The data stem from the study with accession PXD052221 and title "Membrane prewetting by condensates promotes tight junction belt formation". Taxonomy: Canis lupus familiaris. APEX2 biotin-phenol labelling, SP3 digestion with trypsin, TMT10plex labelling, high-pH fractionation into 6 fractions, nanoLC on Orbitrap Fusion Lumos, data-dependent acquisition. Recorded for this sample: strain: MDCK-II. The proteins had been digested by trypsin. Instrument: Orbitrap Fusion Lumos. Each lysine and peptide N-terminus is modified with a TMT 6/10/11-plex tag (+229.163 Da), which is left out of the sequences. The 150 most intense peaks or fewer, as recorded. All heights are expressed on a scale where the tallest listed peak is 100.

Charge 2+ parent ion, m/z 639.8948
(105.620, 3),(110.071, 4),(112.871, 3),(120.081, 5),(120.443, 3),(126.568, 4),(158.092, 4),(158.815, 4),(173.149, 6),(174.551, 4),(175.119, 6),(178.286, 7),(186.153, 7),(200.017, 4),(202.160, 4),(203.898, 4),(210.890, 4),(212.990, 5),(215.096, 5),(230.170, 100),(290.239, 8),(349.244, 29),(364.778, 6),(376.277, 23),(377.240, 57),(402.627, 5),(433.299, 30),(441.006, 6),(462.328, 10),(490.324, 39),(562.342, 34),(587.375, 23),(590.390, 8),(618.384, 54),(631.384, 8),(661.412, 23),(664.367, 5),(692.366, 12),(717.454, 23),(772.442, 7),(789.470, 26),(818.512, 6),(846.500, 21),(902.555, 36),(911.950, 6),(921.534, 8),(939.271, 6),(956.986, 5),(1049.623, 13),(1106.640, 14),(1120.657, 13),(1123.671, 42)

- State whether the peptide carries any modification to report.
  No, there is none to report.

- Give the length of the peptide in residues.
  Number of residues: 7.

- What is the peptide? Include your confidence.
  * FLQVEGK, very high

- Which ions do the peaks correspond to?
  230.17 (whole tag), 377.24 (b1), 618.38 (b3), 490.32 (b2), 902.56 (y6), 562.34 (y3), 433.30 (y2), 349.24 (a1), 789.47 (y5), 661.41 (y4), 717.45 (b4), 376.28 (y1), 846.50 (b5), 462.33 (a2), 590.39 (a3), 631.38 (precursor-NH3^2+), 772.44 (y5-NH3), 120.08 (immonium F)

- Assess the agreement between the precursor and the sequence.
  theoretical_mz=639.8947; error=+0.1 ppm.

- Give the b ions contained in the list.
  b1, b2, b3, b4 and b5.

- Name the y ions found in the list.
  y1, y2, y3, y4, y5 and y6.

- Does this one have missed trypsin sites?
  Zero missed sites.